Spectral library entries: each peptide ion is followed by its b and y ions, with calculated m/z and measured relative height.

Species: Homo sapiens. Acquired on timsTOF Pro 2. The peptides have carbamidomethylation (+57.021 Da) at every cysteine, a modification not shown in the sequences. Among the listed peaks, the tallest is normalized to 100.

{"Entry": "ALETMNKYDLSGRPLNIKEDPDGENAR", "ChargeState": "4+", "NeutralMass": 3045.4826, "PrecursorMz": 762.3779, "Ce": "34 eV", "MZ": [360.199,415.219,489.242,501.710,533.747,546.259,546.263,565.757,622.299,661.290,740.367,758.343,784.389,873.370,890.950,958.999,1002.412,1023.046,1048.522,1066.487,1130.507,1145.081,1179.571,1266.604], "I": [44.2,13.6,35.7,100.0,36.4,44.2,35.7,18.8,21.4,35.1,31.8,59.1,25.3,20.1,34.4,51.3,51.3,39.0,40.9,7.1,16.9,43.5,6.5,14.9], "assignment": ["y3","b4","y4","y9^2","b9^2","b5","y5","y10^2","y11^2","y6","b13^2","y7","y14^2","y8","y16^2","b17^2","y9","b18^2","y19^2","b9","y10","b20^2","b10","b11"]}

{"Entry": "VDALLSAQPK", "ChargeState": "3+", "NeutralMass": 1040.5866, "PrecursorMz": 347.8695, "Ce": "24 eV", "MZ": [286.140,322.192,378.734,443.261,512.308,599.340,756.461], "I": [100.0,18.8,44.8,54.0,44.2,37.0,24.9], "assignment": ["b3","y6^2","y7^2","y4","b5","b6","y7"]}

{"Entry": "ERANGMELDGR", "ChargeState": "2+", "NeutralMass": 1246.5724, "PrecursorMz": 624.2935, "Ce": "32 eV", "MZ": [232.140,347.167,460.251,788.336,901.420,1016.447], "I": [27.6,5.7,100.0,33.3,20.1,27.6], "assignment": ["y2","y3","y4","b7","b8","b9"]}

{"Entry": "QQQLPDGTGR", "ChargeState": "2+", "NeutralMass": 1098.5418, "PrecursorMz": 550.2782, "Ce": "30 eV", "MZ": [385.183,390.210,595.320,602.289,715.373,843.432,971.490], "I": [61.4,87.5,89.8,100.0,45.5,11.4,52.3], "assignment": ["b3","y4","b5","y6","y7","y8","y9"]}

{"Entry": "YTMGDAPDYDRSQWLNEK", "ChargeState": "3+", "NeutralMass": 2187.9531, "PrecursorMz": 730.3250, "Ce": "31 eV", "MZ": [265.118,390.198,396.159,453.180,503.282,568.207,639.244,669.826,689.362,775.865,811.384,851.324,868.897,897.408,904.452,962.928,1013.452,1060.553], "I": [31.7,11.3,17.8,8.1,12.6,10.0,12.3,20.4,4.5,16.8,29.1,15.2,27.8,100.0,6.8,71.8,28.5,11.3], "assignment": ["b2","y3","b3","b4","y4","b5","b6","y10^2","y5","y12^2","y13^2","b8","y14^2","y15^2","y7","y16^2","y17^2","y8"]}

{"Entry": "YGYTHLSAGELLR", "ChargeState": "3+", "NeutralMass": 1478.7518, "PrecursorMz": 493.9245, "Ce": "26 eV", "MZ": [311.635,329.698,401.287,498.285,530.330,548.809,587.351,596.785,622.262,630.341,658.388,658.852,735.346,745.420,822.378,858.504,893.415,950.437,995.563,1079.479,1192.563], "I": [15.6,36.6,31.3,28.0,21.2,37.5,12.1,19.8,22.4,38.1,18.0,100.0,18.0,51.0,22.4,15.9,15.9,8.6,9.4,16.5,2.9], "assignment": ["b5^2","y6^2","y3","y9^2","y4","y10^2","y5","b11^2","b5","y11^2","y6","y12^2","b6","y7","b7","y8","b8","b9","y9","b10","b11"]}

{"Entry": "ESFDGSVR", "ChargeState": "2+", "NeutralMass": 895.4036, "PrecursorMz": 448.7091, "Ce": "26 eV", "MZ": [274.187,361.219,418.241,533.268,680.336,767.368], "I": [7.2,36.9,54.1,100.0,80.9,28.6], "assignment": ["y2","y3","y4","y5","y6","y7"]}

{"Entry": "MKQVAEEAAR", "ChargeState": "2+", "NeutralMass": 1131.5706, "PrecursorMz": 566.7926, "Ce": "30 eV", "MZ": [260.143,317.193,388.201,446.236,487.270,558.307,575.278,646.315,687.349,745.384,873.442,887.429,958.466,1001.537], "I": [10.7,32.2,54.9,19.6,20.1,27.2,13.4,87.5,33.0,100.0,27.2,21.9,22.8,11.6], "assignment": ["b2","y3","b3","y4","b4","b5","y5","y6","b6","y7","y8","b8","b9","y9"]}

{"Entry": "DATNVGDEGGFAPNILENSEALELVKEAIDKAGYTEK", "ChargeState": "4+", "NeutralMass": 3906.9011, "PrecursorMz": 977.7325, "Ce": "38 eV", "MZ": [501.230,673.279,802.321,903.996,1063.433], "I": [37.9,100.0,56.1,93.9,81.8], "assignment": ["b5","b7","b8","y16^2","b11"]}

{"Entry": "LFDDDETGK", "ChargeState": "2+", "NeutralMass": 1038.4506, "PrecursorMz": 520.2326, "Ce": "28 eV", "MZ": [261.160,305.182,376.187,434.225,491.214,549.251,606.241,664.278,735.283,779.305,836.331,893.352,926.374], "I": [8.8,14.5,3.0,3.6,3.1,13.7,1.4,10.5,1.9,100.0,0.6,1.6,37.9], "assignment": ["b2","y3","b3","y4","b4","y5","b5","y6","b6","y7","b7","b8","y8"]}

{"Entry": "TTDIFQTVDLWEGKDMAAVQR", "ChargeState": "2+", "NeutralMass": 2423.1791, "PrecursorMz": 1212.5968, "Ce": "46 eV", "MZ": [318.130,578.282,706.341,790.388,906.457,918.483,975.504,1021.484,1290.626,1518.737], "I": [88.5,100.0,16.4,78.7,37.7,60.6,63.9,34.4,41.0,36.1], "assignment": ["b3","b5","b6","y7","b8","y8","y9","b9","y11","y13"]}

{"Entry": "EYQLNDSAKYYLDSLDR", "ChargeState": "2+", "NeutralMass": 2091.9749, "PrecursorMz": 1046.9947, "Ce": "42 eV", "MZ": [421.172,490.262,648.299,1044.500,1049.490,1172.595,1212.553,1330.664], "I": [73.0,68.3,85.7,38.1,96.8,22.2,69.8,100.0], "assignment": ["b3","y4","b5","y8","b9","y9","b10","y11"]}

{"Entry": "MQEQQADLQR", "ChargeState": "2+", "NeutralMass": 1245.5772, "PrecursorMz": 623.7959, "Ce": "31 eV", "MZ": [260.106,303.178,389.149,416.262,517.208,531.289,602.326,645.266,716.303,730.384,831.330,858.443,944.414,987.485,1072.473,1115.544], "I": [34.1,22.2,28.9,29.2,25.9,47.5,65.3,18.4,1.5,87.8,10.7,53.5,9.7,100.0,9.8,11.4], "assignment": ["b2","y2","b3","y3","b4","y4","y5","b5","b6","y6","b7","y7","b8","y8","b9","y9"]}